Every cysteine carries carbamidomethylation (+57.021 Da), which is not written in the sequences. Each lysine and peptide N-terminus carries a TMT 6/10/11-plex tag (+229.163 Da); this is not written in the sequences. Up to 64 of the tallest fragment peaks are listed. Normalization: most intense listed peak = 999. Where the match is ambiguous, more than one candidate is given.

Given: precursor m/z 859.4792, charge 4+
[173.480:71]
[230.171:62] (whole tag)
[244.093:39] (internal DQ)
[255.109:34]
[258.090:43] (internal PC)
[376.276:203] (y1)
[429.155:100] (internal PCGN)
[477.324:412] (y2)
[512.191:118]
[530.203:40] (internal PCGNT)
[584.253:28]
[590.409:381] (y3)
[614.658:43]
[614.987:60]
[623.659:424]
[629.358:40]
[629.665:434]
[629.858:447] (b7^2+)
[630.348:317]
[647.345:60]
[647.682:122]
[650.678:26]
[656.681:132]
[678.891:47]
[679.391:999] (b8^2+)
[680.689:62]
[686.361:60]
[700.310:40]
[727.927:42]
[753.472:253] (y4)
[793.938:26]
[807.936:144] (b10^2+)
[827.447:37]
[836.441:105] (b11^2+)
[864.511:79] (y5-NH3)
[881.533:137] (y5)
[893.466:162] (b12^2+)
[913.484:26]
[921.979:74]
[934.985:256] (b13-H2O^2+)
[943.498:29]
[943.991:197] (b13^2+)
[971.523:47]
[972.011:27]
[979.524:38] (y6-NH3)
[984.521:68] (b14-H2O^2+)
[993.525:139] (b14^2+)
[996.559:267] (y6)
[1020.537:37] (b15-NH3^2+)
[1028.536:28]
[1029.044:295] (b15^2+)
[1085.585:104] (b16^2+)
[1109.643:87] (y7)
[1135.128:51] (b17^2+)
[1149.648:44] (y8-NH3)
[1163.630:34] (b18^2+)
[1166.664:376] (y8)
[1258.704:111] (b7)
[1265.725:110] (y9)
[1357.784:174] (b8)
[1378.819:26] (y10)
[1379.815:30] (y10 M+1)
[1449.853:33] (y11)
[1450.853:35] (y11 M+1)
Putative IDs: {"KQEAVEDVPCGNTVALVGLDQYITK": "very high"}
Elemental formula: C143[13C]12H255N34[15N]3O47S
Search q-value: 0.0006
From protein: Elongation factor Tu, chloroplastic (CHLRE_12g516200v5, A8JHX9)
Species: Chlamydomonas reinhardtii

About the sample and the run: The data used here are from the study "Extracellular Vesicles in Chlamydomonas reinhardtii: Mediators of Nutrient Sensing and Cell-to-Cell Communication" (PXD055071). Organism of origin: Chlamydomonas reinhardtii. Sample details: material: extracellular vesicles from culture medium. Enzymatic digestion was performed using trypsin. Acquired on Orbitrap Fusion with HCD.